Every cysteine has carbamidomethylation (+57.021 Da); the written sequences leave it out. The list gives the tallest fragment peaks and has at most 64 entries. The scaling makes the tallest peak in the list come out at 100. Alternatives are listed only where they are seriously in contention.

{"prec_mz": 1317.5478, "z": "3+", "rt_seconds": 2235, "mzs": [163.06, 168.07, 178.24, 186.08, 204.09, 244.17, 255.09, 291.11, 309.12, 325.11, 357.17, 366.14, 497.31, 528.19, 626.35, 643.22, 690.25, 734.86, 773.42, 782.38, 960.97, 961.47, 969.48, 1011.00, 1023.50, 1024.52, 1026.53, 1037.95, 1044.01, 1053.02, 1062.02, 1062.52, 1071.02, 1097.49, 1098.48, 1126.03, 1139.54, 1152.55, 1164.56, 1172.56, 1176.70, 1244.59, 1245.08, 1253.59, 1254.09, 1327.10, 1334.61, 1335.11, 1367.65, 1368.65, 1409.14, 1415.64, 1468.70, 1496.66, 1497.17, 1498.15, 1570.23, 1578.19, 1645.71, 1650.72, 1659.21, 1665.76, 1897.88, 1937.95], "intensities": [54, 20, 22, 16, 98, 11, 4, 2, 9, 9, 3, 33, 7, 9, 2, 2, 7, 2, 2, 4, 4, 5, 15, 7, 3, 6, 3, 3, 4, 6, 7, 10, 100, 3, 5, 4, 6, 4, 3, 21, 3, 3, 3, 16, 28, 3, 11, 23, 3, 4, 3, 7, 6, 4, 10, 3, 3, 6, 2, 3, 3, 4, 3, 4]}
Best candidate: LENLTLDDNHFEGPVPK plus an N-glycan near 2011 Da; its composition is open, taking the precursor as the M+2 isotope peak 0.90
Observed mass: 3949.622 Da
Annotated peaks:
Y1(2+)	1071.02
HexNAc	204.09
HexHexNAc	366.14
Y3(2+) M+1	1254.09
Y4(2+) M+1	1335.11
Y2(2+)	1172.56
HexNAc-2H2O	168.07
HexNAc-H2O	186.08
Y3(2+)	1253.59
Y0(2+)	969.48
y2	244.17
Y4(2+)	1334.61
Hex2HexNAc	528.19
Y5(2+)	1415.64
y5	497.31
y13	1468.70
y9	1024.52
y10	1139.54
y12 M+1	1368.65
Y0	1937.95
y12	1367.65
b3	357.17
y7	773.42
y13(2+)	734.86
y6	626.35

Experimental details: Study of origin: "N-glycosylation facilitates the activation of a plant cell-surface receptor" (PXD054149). Source species: Arabidopsis thaliana. Sample details: material: seedlings, MIK2-HA gel band; genotype: 35S::MIK2-HA overexpression; time: 2 weeks; medium: 1/2 MS plates; extract: anti-HA immunoprecipitation, in-gel trypsin digest. Cleaved with trypsin. For these measurements the instrument was Orbitrap Fusion Lumos and fragmentation was done by HCD.